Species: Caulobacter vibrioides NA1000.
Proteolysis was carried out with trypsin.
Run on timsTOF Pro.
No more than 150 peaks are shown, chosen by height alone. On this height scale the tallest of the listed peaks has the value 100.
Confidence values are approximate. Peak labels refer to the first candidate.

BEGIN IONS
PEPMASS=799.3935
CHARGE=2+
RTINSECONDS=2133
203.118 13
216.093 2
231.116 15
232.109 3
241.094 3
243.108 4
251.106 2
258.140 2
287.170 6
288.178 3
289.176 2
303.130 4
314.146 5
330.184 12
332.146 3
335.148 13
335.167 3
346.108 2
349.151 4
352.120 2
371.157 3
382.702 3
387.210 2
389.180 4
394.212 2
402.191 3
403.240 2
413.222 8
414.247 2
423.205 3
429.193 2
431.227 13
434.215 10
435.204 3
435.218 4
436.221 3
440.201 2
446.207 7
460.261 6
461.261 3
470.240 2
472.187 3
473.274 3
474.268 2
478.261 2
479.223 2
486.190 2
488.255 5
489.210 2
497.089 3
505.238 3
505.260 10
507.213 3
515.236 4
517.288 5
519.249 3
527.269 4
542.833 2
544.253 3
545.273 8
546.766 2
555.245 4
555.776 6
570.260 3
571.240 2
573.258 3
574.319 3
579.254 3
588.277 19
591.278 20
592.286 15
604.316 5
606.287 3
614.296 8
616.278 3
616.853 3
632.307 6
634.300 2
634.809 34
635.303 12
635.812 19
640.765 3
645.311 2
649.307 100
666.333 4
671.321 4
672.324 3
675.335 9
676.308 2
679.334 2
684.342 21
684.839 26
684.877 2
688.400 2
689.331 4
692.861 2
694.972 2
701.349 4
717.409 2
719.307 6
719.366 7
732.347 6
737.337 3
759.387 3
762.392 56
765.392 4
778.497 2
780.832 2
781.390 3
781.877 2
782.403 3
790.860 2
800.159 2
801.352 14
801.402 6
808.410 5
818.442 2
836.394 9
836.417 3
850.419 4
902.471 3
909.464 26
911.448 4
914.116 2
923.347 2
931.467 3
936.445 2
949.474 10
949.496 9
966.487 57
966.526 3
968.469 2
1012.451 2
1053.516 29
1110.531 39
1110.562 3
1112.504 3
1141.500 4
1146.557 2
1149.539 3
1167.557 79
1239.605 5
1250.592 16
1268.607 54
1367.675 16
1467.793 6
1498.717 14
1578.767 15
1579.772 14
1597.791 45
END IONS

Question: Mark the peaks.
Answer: 335.148 y(2) +C[+57.0215]R, 434.215 y(3) +V, 505.260 y(4) +A, 649.307 y(6) +GS, 762.392 y(7) +I, 909.464 y(8) +F, 966.487 y(9) +G, 1053.516 y(10) +S, 527.269 y(10)²⁺, 1110.531 y(11) +G, 555.776 y(11)²⁺, 1167.557 y(12) +G, 1268.607 y(13) +T, 634.809 y(13)²⁺, 1367.675 y(14) +V, 684.342 y(14)²⁺, 1498.717 y(15) +M, 231.116 b(2) +VM, 330.184 b(3) +V, 431.227 b(4) +T, 488.255 b(5) +G, 545.273 b(6) +G, 632.307 b(7) +S, 689.331 b(8) +G, 836.394 b(9) +F, 949.474 b(10) +I, 546.766 y(11)-H2O²⁺, 1149.539 y(12)-H2O, 1250.592 y(13)-H2O, 675.335 y(14)-H2O²⁺, 413.222 b(4)-H2O, 470.240 b(5)-H2O, 614.296 b(7)-H2O, 671.321 b(8)-H2O, 931.467 b(10)-H2O, 1146.557 b(13)-H2O, 203.118 a(2), 403.240 a(4), 460.261 a(5), 604.316 a(7), 1597.791 parent, 303.130 int(TGGS), 349.151 int(GSGF), 435.218 y(3) isotope, 461.261 a(5) isotope, 684.839 y(14)²⁺ isotope

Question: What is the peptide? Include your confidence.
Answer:
1. VMVTGGSGFIGSAVC[+57.0215]R (99%)

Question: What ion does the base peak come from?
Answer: You are looking at y(6) at m/z 649.307, which corresponds to the last 6 residues (GSAVCR), charge 1+.

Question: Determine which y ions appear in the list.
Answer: y2, y3, y4, y6, y7, y8, y9, y10, y11, y12, y13, y14 and y15.

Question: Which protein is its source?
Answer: dTDP-glucose 4,6-dehydratase (rfbB, A0A0H3CDX1), residues 8 to 23.

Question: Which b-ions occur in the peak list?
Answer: b2, b3, b4, b5, b6, b7, b8, b9 and b10.